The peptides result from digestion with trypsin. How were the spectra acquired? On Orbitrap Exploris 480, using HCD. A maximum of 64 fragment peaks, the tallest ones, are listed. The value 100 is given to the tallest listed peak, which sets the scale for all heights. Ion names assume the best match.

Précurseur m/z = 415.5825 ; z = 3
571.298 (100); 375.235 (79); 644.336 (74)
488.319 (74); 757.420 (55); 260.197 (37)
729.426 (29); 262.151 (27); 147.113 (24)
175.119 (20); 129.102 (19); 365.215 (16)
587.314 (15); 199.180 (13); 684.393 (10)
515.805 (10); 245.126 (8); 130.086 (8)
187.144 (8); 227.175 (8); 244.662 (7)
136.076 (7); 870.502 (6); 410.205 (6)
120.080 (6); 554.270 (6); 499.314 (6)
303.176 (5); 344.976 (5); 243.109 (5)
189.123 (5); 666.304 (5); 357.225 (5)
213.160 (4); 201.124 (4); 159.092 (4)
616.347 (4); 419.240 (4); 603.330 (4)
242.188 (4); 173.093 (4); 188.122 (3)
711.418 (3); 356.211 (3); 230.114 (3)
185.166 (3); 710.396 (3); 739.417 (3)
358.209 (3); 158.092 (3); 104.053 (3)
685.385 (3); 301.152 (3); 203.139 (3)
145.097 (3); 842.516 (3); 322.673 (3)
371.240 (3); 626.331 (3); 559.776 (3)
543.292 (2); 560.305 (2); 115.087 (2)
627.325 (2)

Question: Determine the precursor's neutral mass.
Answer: 1243.726 Da, the result of (m/z minus 1.00728) times 3.

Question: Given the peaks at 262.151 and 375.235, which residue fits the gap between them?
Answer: For a gap of 113.084, the match is leucine or isoleucine (L/I), with residue mass 113.084.

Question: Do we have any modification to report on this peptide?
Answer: No, none to report.

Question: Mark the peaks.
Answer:
175.119: y1 +R
262.151: y2 +S
375.235: y3 +I
188.122: y3++
488.319: y4 +I
244.662: y4++
515.805: y9++
371.240: b3 +TLR
587.314: b5 +TD
644.336: b6 +G
322.673: b6++
757.420: b7 +I
870.502: b8 +I
158.092: y1-NH3
245.126: y2-NH3
357.225: y3-H2O
358.209: y3-NH3
626.331: b6-H2O
187.144: a2
729.426: a7
199.180: int(II-CO)
201.124: int(IS)
227.175: int(II)

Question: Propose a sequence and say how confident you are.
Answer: TLRTDGIIISR [firm]

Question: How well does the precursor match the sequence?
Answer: The calculated value is m/z 415.5822, and the resulting error is +0.7 ppm.

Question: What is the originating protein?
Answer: YidE/YbjL duplication (Amuc_0856, B2UQF4), residues 296 to 306.